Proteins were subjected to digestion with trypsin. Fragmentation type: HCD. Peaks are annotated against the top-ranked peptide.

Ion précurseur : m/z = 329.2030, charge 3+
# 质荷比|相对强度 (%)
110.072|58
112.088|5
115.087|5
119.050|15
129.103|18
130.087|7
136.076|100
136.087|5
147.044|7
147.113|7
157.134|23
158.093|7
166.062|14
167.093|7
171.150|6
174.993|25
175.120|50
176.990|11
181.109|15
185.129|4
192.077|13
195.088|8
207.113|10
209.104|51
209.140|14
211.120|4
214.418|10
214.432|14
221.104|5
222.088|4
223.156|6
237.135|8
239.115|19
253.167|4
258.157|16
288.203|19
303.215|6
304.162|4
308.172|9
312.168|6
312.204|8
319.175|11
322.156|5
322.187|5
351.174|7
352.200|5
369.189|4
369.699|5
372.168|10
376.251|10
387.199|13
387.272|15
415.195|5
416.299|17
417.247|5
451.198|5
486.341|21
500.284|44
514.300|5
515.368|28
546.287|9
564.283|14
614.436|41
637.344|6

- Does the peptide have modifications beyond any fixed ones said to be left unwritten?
  None.

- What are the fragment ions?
  imm. H = 110.072 | imm. R-NH3 = 112.088 | y1-H2O+ = 129.103 | y1-NH3+ = 130.087 | imm. Y = 136.076 | y1+ = 147.113 | a2+ = 207.113 | y2+ = 303.215 | internal AHV = 308.172 | b3+ = 372.168 | y6++ = 376.251 | y3+ = 416.299 | y4+ = 515.368 | y5+ = 614.436

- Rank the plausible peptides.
  YAHVVLRK
Reliability: 99%